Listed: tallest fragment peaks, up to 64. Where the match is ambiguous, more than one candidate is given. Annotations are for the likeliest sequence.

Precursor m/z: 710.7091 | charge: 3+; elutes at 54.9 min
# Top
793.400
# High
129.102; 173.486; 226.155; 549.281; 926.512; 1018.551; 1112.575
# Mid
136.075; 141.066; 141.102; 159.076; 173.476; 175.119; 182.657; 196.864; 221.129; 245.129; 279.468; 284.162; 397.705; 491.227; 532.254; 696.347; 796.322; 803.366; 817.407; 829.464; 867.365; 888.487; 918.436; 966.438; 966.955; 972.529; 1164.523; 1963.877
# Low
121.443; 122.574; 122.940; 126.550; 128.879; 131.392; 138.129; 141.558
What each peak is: y6 793.400 | b10 1112.575 | y8 1018.551 | y4 549.281 | internal-PK 226.155 | y14^2 888.487 | y16^2 972.529 | y5 696.347 | a2 159.076 | y1 175.119 | imm. Y 136.075 | y4-17 532.254 | internal-PF 245.129
Proposed peptide: GEPAIYRPLDPKPFPNYR [90%]
Formula: C100H148N26O26 | Monoisotopic mass: 2129.1058 Da | Matched intensity: 50% | Bond coverage: 7 of 17 | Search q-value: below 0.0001 | From protein: Double-stranded RNA-binding protein Staufen homolog 2 (STAU2, Q9NUL3) | Order not shown by the fragments: G1-E2, P3-A4, I5-D10, P11-K12, P15-Y17

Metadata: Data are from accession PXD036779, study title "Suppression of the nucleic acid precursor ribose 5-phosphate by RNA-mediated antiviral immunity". Sample: Homo sapiens. Recorded for this sample: strain: HEK293 (PKR suppressed); material: cells; time: 48 h after transfection; extract: GFP-Trap pull-down, tryptic digest. Proteolysis: trypsin. Analysis was carried out on Orbitrap Fusion.